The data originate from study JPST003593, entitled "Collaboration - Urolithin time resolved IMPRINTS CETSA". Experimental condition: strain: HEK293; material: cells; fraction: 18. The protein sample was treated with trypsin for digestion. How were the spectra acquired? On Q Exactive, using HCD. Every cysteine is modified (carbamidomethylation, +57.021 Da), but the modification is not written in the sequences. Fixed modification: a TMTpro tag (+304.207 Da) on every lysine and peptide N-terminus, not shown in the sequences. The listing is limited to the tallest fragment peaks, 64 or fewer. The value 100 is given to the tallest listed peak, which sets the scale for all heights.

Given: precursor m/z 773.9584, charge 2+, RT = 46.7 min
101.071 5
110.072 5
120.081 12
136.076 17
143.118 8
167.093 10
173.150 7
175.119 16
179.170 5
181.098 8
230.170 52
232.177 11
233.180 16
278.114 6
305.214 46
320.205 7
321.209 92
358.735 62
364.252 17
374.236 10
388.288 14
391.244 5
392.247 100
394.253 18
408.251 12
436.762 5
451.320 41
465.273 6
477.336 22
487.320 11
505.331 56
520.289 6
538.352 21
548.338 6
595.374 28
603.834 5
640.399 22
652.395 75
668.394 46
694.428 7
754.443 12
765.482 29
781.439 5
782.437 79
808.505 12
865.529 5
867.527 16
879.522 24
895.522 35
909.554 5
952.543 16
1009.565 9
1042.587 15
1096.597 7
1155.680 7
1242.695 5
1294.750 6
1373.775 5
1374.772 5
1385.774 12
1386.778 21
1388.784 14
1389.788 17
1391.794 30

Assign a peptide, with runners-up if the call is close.
SLYNLGGSK
Probability correct: 99%

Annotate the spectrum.
b(1)+ at 392.247, b(4)+ at 782.437, y(4)+ at 652.395, b(2)+ at 505.331, b(3)+ at 668.394, cleaved tag at 305.214, y(1)+ at 451.320, b(5)+ at 895.522, y(5)+ at 765.482, y(3)+ at 595.374, y(6)+ at 879.522, a(3)+ at 640.399, a(2)+ at 477.336, y(2)+ at 538.352, a(1)+ at 364.252, Imm-Y at 136.076, b(6)+ at 952.543, a(5)+ at 867.527, y(7)+ at 1042.587, a(4)+ at 754.443, b(2)-H2O+ at 487.320, y(5)-H2O++ at 374.236, b(7)+ at 1009.565, b(8)+ at 1096.597, y(8)+ at 1155.680, internal-YN at 278.114